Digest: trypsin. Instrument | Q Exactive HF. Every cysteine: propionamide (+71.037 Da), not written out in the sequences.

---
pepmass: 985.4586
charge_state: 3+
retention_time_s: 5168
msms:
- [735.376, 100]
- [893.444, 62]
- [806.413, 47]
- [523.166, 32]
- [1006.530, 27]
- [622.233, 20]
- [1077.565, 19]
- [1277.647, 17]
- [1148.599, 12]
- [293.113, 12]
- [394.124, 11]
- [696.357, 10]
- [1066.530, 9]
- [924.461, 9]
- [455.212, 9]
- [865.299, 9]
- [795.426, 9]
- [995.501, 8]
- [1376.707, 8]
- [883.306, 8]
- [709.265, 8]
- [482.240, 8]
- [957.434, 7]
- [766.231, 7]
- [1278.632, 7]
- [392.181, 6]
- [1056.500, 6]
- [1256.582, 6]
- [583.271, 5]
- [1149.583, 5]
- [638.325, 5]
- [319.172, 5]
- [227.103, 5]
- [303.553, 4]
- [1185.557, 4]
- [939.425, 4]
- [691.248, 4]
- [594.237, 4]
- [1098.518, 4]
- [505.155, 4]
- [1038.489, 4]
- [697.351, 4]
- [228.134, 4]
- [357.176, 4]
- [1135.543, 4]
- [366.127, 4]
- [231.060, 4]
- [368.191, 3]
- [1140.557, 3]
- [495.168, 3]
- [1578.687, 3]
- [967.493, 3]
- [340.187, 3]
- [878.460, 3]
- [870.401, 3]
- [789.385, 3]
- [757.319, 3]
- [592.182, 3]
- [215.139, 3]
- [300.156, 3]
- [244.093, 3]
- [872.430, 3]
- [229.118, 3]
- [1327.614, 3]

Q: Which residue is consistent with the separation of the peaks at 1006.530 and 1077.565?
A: Peak-to-peak difference 71.035; matches alanine (A), residue mass 71.037.

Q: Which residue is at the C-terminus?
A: Arginine [R].

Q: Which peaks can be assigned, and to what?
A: 319.172 -> y3 +GSR | 482.240 -> y4 +Y | 638.325 -> y6 +GV | 735.376 -> y7 +P | 368.191 -> y7++ | 806.413 -> y8 +A | 893.444 -> y9 +S | 1006.530 -> y10 +L | 1077.565 -> y11 +A | 1148.599 -> y12 +A | 1277.647 -> y13 +E | 1376.707 -> y14 +V | 231.060 -> b2 +DD | 394.124 -> b3 +Y | 523.166 -> b4 +E | 622.233 -> b5 +V | 709.265 -> b6 +S | 883.306 -> b7 +C | 789.385 -> y8-NH3 | 505.155 -> b4-H2O | 691.248 -> b6-H2O | 865.299 -> b7-H2O | 366.127 -> a3 | 495.168 -> a4 | 594.237 -> a5 | 227.103 -> int. PE | 229.118 -> int. EV | 244.093 -> int. DQ | 293.113 -> int. YE | 300.156 -> int. VEA | 340.187 -> int. PEL | 357.176 -> int. LDQ | 392.181 -> int. YEV | 455.212 -> int. PELD | 583.271 -> int. PELDQ | 696.357 -> int. PELDQL

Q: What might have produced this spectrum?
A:
1) DDYEVSCPELDQLVEAALSAPGVYGSR - near certain

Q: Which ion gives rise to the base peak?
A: That's y7 at m/z 735.376, in other words the last 7 residues (PGVYGSR), charge 1+.

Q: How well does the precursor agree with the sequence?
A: Calculated m/z 985.4623 implies an error of -3.8 ppm.

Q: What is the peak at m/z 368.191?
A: m/z 368.191: y7++, the last 7 residues (PGVYGSR), charge 2+.

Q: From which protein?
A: Galactokinase (GALK1, A6H768), residues 316 to 342.